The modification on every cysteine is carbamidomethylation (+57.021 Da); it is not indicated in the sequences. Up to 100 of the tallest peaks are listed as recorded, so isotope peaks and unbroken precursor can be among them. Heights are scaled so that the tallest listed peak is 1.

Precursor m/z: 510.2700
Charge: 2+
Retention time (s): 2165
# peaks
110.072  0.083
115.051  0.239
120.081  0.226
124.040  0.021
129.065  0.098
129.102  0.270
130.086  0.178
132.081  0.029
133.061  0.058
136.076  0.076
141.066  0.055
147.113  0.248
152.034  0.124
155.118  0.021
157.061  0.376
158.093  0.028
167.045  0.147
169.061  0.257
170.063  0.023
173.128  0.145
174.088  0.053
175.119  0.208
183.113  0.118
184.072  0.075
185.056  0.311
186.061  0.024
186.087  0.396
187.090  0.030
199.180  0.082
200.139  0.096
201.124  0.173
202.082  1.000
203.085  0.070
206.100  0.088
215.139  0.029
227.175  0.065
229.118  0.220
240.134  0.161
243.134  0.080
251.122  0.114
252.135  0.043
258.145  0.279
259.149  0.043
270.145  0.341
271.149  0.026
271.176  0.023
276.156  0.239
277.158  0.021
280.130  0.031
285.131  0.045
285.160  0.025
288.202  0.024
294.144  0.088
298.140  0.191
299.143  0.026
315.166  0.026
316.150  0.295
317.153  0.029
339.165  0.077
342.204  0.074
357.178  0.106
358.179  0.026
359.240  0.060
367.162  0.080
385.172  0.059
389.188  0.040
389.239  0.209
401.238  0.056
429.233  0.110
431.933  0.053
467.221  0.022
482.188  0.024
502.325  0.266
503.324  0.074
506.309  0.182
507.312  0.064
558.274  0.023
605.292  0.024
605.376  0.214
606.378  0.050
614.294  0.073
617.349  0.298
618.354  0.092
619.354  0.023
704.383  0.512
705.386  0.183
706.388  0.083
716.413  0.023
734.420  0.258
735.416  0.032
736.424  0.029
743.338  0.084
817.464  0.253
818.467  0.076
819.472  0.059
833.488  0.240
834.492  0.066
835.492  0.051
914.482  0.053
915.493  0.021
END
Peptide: SNLSDLLEK with an M+1 precursor [0.90]
Modified residues: none
Chemical formula: C43H75N11O17
Calculated mass: 1017.5342 Da
Bond coverage: 7 of 8
Source protein: Protein O-glucosyltransferase 2 (POGLUT2, Q6UW63)
Protein positions: 413-421
Measured neutral mass: 1018.525 Da (M+1 peak)
Order not shown by the fragments: S1-N2
What each peak is: 129.10 y1-H2O, 130.09 y1-NH3, 147.11 y1, 174.09 a2, 184.07 b2-H2O, 185.06 b2-NH3, 186.06 b2-NH3 13C, 202.08 b2, 203.09 b2 13C, 258.15 y2-H2O, 259.15 y2-H2O 13C, 276.16 y2, 277.16 y2 13C, 298.14 b3-NH3, 299.14 b3-NH3 13C, 315.17 b3, 316.15 LSD internal, 317.15 LSD internal 13C, 342.20 DLL internal, 385.17 b4-NH3, 389.24 y3, 429.23 LSDL internal, 502.33 y4, 503.32 y4 13C, 617.35 y5, 618.35 y5 13C, 619.35 y5 13C2, 704.38 y6, 705.39 y6 13C, 706.39 y6 13C2, 817.46 y7, 818.47 y7 13C, 819.47 y7 13C2, 914.48 y8-NH3, 915.49 y8-NH3 13C

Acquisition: Taxonomy: Homo sapiens. Peptides were generated by digestion with trypsin. Peptide fragmentation: HCD.